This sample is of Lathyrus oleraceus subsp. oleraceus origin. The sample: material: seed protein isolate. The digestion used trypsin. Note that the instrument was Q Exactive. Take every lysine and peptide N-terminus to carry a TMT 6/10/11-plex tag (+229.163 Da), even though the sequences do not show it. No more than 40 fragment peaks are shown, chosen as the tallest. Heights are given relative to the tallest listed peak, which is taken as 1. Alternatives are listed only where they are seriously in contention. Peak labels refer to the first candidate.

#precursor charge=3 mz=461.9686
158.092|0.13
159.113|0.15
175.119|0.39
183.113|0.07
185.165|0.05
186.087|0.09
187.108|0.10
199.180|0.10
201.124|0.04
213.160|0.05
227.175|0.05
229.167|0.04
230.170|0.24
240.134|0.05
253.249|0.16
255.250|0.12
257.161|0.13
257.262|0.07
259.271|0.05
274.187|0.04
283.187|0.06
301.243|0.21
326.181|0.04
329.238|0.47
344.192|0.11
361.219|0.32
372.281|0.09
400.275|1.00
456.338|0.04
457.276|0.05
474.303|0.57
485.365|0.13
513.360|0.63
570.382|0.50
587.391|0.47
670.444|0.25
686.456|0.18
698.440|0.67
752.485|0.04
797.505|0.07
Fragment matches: y1 = 175.119 | y2 = 274.187 | y3 = 361.219 | y4 = 474.303 | y5 = 587.391 | y6 = 686.456 | b1 = 329.238 | b2 = 400.275 | b3 = 513.360 | b4 = 570.382 | b5 = 698.440 | b6 = 797.505 | y1-NH3 = 158.092 | y2-NH3 = 257.161 | y3-NH3 = 344.192 | y4-NH3 = 457.276 | a1 = 301.243 | a2 = 372.281 | a3 = 485.365 | a5 = 670.444 | SV-CO internal = 159.113 | LS-H2O internal = 183.113 | VL-CO internal = 185.165 | GQ internal = 186.087 | SV internal = 187.108 | LL-CO internal = 199.180 | LS internal = 201.124 | VL internal = 213.160 | LL internal = 227.175 | intact tag = 230.170
Putative IDs:
1. VAIGQVLLSVR	very strong
Modified residues: only the fixed ones | Calculated mass: 1382.8812 Da | Error: +2.0 ppm | Explained intensity: 92% | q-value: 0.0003 | Residues the ladder does not order: none